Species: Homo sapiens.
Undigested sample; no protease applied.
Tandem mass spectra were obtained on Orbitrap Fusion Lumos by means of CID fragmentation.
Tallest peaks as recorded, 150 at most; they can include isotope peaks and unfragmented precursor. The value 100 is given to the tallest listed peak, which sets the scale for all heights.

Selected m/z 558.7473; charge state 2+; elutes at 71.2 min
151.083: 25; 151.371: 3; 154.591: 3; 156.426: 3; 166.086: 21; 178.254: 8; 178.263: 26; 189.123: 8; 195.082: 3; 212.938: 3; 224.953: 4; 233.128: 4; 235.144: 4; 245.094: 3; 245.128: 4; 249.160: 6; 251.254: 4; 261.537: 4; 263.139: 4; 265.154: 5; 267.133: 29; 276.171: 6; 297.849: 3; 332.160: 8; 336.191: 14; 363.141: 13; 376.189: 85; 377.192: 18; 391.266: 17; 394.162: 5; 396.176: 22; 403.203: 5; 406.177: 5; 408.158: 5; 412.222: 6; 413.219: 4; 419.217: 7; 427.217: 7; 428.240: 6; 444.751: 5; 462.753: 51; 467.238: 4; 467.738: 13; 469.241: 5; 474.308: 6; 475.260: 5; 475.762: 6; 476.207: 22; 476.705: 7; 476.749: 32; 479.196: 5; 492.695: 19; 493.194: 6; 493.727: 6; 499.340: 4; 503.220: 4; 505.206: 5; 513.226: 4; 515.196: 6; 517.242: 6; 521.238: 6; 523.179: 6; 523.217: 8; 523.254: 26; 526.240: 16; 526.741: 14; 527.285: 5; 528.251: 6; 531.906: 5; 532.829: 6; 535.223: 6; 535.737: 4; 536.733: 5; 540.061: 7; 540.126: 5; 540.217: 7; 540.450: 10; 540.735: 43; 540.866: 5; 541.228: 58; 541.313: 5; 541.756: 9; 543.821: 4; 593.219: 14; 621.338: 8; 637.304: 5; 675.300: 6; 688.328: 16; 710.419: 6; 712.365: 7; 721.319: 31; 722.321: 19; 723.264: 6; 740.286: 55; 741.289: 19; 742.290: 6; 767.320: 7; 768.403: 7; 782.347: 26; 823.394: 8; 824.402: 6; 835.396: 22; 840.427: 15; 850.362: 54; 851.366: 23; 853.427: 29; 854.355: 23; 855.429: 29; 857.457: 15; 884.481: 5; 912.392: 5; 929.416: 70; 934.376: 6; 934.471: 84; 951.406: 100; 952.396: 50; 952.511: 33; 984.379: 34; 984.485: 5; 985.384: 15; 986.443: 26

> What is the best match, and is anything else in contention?
- FPSPEYETF - confident, 99%

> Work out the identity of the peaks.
[(166.086, "y1"), (245.128, "b2"), (267.133, "y2"), (332.160, "b3"), (394.162, "internal YET"), (396.176, "y3"), (541.228, "y4-H2O"), (721.319, "b6"), (722.321, "b6 M+1"), (767.320, "y6-H2O"), (850.362, "b7"), (851.366, "b7 M+1"), (854.355, "y7-H2O"), (951.406, "b8")]
Likely co-fragmented peptide: KYNDNFFGL [z=2] - y2 189.123, y3 336.191, b4 521.238, b6 782.347, b7 929.416, b8 986.443